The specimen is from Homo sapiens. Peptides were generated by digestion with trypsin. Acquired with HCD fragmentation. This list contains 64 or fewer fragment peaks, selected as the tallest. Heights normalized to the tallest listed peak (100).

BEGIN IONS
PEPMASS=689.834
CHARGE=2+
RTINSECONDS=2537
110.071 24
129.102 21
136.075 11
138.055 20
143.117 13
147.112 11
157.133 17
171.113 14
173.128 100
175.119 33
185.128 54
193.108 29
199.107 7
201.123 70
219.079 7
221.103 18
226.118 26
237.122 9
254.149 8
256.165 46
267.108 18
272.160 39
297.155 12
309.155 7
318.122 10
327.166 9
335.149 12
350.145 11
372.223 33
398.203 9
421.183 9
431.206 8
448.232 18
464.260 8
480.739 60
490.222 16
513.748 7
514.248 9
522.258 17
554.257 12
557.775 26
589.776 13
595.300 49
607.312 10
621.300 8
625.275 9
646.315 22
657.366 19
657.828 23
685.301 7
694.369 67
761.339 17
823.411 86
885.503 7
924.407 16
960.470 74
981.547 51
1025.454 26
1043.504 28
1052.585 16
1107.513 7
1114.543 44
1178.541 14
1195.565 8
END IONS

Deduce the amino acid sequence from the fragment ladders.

The precursor at m/z 689.834 with charge 2+ has a neutral mass of 1377.653 Da.

With water plus a proton (19.018) as the starting point, the y ladder from the C-terminus reads:
y1 175.119: +156.101 = R
y2 335.149: +160.030 = C(+57.02)
y3 448.232: +113.083 = L/I
y4 595.300: +147.068 = F
y5 694.369: +99.069 = V
y6 823.411: +129.042 = E
y7 960.470: +137.059 = H
y8 1107.513: +147.043 = M(+15.99)
y9 1178.541: +71.028 = A
Gap between the last y ion and the whole peptide (MH+): 200.12 = a gap consistent with L/I + S, or T + V

b ladder as read from the N-terminus, with a proton (1.007) as the base:
b2 201.123: +200.116 = a gap consistent with L/I + S, or T + V
b3 272.160: +71.037 = A
b? 685.301: +413.141 = an open gap

Together the steps give <200.116>AM(+15.99)HEVFLC(+57.02)R, with each open stretch written as its mass. L stands for leucine or isoleucine, which have the same mass.

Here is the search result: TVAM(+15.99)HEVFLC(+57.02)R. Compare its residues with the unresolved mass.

Gap 200.116 -> TV (200.116)
Peptide mass: 1377.653 Da (calculated).

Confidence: 0.99
Fragment annotation: H immonium 110.07; int VA-CO 143.12; int VA 171.11; a2 173.13; y1 175.12; b2 201.12; int AM(+15.99) 219.08; b3-H2O 254.15; int HE 267.11; b3 272.16; y2-NH3 318.12; y2 335.15; y3-NH3 431.21; y3 448.23; y7(2+) 480.74; y8-CH4SO(2+) 522.26; y8(2+) 554.26; y9-CH4SO(2+) 557.78; y9(2+) 589.78; y4 595.30; b6-CH4SO 621.30; b6 685.30; y5 694.37; y6 823.41; y7 960.47; y8-CH4SO 1043.50; y8 1107.51; y9-CH4SO 1114.54; y9 1178.54